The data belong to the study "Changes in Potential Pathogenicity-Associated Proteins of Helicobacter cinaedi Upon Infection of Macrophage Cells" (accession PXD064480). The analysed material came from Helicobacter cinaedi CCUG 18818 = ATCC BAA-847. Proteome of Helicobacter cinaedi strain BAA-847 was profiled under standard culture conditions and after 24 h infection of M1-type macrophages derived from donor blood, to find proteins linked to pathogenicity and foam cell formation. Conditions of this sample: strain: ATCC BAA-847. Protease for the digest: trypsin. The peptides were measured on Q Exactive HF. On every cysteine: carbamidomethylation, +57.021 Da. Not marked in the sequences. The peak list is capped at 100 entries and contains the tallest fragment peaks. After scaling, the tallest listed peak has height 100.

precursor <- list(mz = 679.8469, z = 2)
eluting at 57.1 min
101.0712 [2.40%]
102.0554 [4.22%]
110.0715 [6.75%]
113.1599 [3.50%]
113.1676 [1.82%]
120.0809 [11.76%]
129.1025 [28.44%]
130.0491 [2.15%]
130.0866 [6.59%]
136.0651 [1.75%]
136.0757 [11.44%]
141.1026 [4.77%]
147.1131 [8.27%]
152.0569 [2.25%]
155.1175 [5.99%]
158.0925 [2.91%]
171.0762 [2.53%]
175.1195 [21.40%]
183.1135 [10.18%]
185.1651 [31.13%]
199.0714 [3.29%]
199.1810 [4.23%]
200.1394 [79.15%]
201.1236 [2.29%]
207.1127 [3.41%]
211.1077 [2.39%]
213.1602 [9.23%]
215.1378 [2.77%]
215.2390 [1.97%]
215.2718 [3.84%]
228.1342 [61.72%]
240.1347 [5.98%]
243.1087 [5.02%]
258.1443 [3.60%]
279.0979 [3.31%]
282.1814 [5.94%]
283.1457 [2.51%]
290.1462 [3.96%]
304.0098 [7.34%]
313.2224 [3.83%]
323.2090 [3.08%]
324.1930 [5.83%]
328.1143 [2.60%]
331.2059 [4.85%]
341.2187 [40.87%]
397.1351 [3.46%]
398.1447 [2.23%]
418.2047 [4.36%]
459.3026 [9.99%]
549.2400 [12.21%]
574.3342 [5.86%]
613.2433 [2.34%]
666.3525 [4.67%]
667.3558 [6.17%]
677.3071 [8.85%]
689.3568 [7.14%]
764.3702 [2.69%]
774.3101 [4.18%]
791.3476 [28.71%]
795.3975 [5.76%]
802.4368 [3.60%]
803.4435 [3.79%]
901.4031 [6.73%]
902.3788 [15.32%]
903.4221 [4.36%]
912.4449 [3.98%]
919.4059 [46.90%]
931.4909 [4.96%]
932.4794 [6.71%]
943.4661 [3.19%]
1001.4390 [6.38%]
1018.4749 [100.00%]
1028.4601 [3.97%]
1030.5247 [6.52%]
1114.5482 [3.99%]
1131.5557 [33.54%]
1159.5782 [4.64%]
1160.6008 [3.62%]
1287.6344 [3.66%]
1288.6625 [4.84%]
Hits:
1. NLIVQNQMQDR (0.99)
PTMs: none
Formula: C55H95N19O19S
Theoretical neutral mass: 1357.6772 Da
Intensity explained: 65%
Bonds covered: 9 of 10
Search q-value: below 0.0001
From protein: Transcription termination/antitermination protein NusG (nusG, A0AAI8QHF4)
Residues: 22-32
Species: Helicobacter cinaedi
Residues whose order the peaks leave open: N1-L2
Annotation: 101.0712 immonium Q, 158.0925 y1-NH3, 175.1195 y1, 185.1651 internal IV-CO, 200.1394 a2, 211.1077 b2-NH3, 213.1602 internal IV, 228.1342 b2, 243.1087 internal QN, 290.1462 y2, 313.2224 a3, 323.2090 b3-H2O, 324.1930 b3-NH3, 341.2187 b3, 418.2047 y3, 549.2400 y4, 677.3071 y5, 791.3476 y6, 901.4031 y7-H2O, 902.3788 y7-NH3, 919.4059 y7, 1001.4390 y8-NH3, 1018.4749 y8, 1131.5557 y9